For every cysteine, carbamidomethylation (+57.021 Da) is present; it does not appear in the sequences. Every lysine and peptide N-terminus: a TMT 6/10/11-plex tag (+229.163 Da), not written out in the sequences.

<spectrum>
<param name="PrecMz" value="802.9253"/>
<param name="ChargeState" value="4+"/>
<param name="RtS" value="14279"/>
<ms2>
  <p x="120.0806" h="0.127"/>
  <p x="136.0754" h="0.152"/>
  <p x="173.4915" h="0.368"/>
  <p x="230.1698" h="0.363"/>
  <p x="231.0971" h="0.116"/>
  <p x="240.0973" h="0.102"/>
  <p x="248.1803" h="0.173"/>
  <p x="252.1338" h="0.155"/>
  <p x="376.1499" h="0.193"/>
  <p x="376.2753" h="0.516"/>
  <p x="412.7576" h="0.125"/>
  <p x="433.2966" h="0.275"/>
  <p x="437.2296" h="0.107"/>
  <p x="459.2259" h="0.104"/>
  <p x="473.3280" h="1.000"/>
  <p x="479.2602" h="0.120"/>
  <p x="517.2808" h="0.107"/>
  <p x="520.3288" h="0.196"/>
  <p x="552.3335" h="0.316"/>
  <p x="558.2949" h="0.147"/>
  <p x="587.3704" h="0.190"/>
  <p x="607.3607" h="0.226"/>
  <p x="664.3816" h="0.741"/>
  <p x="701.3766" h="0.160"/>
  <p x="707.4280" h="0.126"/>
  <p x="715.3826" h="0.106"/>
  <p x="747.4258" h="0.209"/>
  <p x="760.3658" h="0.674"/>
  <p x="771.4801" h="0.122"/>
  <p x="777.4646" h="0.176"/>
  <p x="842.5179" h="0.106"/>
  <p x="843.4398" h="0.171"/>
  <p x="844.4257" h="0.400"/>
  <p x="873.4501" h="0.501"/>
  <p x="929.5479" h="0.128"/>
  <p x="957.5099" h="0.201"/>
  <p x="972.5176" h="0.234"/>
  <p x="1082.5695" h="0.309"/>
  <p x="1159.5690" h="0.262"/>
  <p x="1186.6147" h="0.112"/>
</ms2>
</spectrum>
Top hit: TADQDLVVDVGQPLTM(+15.99)VVPYDAYPK
Match probability: 90%
PTMs: oxidation on M16; Formula: C139[13C]8H232N30[15N]2O45S; Monoisotopic mass: 3207.6779 Da; Backbone bonds with an ion: 9 of 24; Stretches of unproven order: T1-D3, Q4-D5, V8-D9, V10-V18, P19-D21, A22-Y23
What each peak is: 473.3280 y2, 760.3658 b5, 376.2753 y1, 873.4501 b6, 230.1698 intact tag, 1082.5695 y7, 972.5176 b7, 376.1499 PYD internal, 136.0754 immonium Y, 558.2949 PLTM(+15.99)V internal, 707.4280 y4, 1186.6147 b9, 517.2808 b3, 459.2259 PLTM(+15.99) internal

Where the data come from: Source organism: Sus scrofa domesticus. The study asks how low cumulative doses of doxorubicin affect the myocardium of pigs with pre-existing left ventricular pressure overload from aortic banding. Sixteen pigs were split into control, doxorubicin, banding and banding plus doxorubicin groups, and the heart tissue was analysed by TMT10plex quantitative proteomics, with groups mixed within each multiplex run. Myocardial proteins were digested with trypsin on 30K filters and labelled with TMT10plex. Peptides were separated on a 50 cm C18 nano-column with a 300 min gradient and analysed on an Orbitrap Fusion by DDA with HCD fragmentation. Experimental condition: strain: Large White; material: myocardial tissue. The enzyme used for digestion was trypsin. Recorded with HCD fragmentation (instrument: Orbitrap Fusion).